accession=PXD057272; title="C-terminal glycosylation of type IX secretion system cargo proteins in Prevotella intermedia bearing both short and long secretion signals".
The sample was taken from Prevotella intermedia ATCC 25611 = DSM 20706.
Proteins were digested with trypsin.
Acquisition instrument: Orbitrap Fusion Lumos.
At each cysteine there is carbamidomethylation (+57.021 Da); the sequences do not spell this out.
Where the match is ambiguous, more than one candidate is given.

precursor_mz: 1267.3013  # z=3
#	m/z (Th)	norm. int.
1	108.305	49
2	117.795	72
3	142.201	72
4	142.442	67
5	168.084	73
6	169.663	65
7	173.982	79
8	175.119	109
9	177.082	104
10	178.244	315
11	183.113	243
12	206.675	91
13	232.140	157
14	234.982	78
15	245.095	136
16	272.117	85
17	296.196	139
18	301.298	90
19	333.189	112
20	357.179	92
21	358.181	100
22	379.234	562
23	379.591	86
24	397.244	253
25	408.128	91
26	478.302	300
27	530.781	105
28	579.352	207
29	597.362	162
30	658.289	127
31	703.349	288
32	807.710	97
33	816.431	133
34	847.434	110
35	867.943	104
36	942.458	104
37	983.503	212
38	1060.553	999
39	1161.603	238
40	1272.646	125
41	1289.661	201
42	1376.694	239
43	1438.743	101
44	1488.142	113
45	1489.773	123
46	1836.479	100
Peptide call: [Delta:H(2)C(2)]-VGLTVTEQELQNVLNEGTDPM[Oxidation]LSQTPFINQQTGR
Confidence in the match: outside chance
Ion assignments: y9 = 1060.553 | b4-H2O = 379.234 | b5-H2O = 478.302 | y6 = 703.349 | b4 = 397.244 | b2 = 183.113 | y12 = 1376.694 | y10 = 1161.603 | b9 = 983.503 | b6-H2O = 579.352 | y11 = 1289.661 | b6 = 597.362 | y2 = 232.140 | b3 = 296.196 | int(PM[Oxidation]) = 245.095 | y7 = 816.431 | y13 = 1489.773 | y3 = 333.189 | y1 = 175.119 | y9²⁺ = 530.781 | int(PM[Oxidation]L) = 358.181 | int(LNE) = 357.179